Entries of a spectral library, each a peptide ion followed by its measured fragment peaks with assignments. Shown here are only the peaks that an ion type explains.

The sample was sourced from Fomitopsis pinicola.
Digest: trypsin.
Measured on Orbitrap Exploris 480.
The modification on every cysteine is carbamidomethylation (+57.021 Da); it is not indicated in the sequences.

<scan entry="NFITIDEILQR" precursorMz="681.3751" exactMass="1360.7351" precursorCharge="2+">
<MZ>120.081 175.119 215.140 234.123 262.118 375.203 529.346 658.390 773.420 886.498 987.542 1100.631</MZ>
<ab>40.25 25.12 12.40 97.54 50.17 28.73 10.76 21.76 29.27 26.65 100.00 47.07</ab>
<ann>"immonium F" "y1" "int IT" "a2" "b2" "b3" "y4" "y5" "y6" "y7" "y8" "y9"</ann>
</scan>
Est. probability: 99%

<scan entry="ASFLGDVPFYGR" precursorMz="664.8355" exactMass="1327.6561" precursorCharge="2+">
<MZ>120.081 136.075 175.119 232.140 233.165 261.161 286.141 288.135 306.146 378.177 433.211 622.298 639.324 738.391 853.422 910.441 1023.526 1170.607</MZ>
<ab>100.00 4.86 7.54 4.39 15.48 5.38 3.84 49.93 14.79 4.64 6.43 4.67 69.14 50.63 16.35 77.44 27.03 4.67</ab>
<ann>"immonium F" "immonium Y" "y1" "y2" "int FL-CO" "int FL" "int LGD" "b3-H2O" "b3" "y3-NH3" "int FLGD" "y5-NH3" "y5" "y6" "y7" "y8" "y9" "y10"</ann>
</scan>
Est. probability: 99%

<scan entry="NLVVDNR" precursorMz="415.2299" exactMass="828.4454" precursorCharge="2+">
<MZ>158.093 171.148 175.118 185.165 199.144 200.139 213.161 228.134 230.077 272.135 289.162 293.149 310.177 327.204 387.161 404.190 503.255 602.325</MZ>
<ab>5.83 2.84 17.29 9.67 3.28 100.00 4.61 19.18 3.01 7.81 69.68 4.86 3.02 7.47 2.55 11.99 43.48 64.94</ab>
<ann>"y1-NH3" "int VV-CO" "y1" "int LV-CO" "int VV" "a2" "int LV" "b2" "int DN" "y2-NH3" "y2" "y5-NH3++" "b3-NH3" "b3" "y3-NH3" "y3" "y4" "y5"</ann>
</scan>
Est. probability: 99%

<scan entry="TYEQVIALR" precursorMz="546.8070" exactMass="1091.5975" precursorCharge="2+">
<MZ>136.076 175.119 237.123 265.119 288.203 359.239 472.325 571.393 699.448 810.474 828.497</MZ>
<ab>21.68 34.15 100.00 21.75 7.43 12.54 25.05 15.88 30.64 6.52 54.72</ab>
<ann>"immonium Y" "y1" "a2" "b2" "y2" "y3" "y4" "y5" "y6" "y7-H2O" "y7"</ann>
</scan>
Est. probability: 99%

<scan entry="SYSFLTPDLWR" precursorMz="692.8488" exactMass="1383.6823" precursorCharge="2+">
<MZ>120.081 136.076 175.119 207.112 223.108 235.106 251.103 320.122 338.136 474.278 686.363 787.406 900.486 1047.550</MZ>
<ab>35.33 32.82 31.44 27.80 100.00 15.81 33.18 22.24 10.30 25.81 67.03 60.38 63.89 19.15</ab>
<ann>"immonium F" "immonium Y" "y1" "int SF-CO" "a2" "int SF" "b2" "b3-H2O" "b3" "y3" "y5" "y6" "y7" "y8"</ann>
</scan>
Est. probability: 99%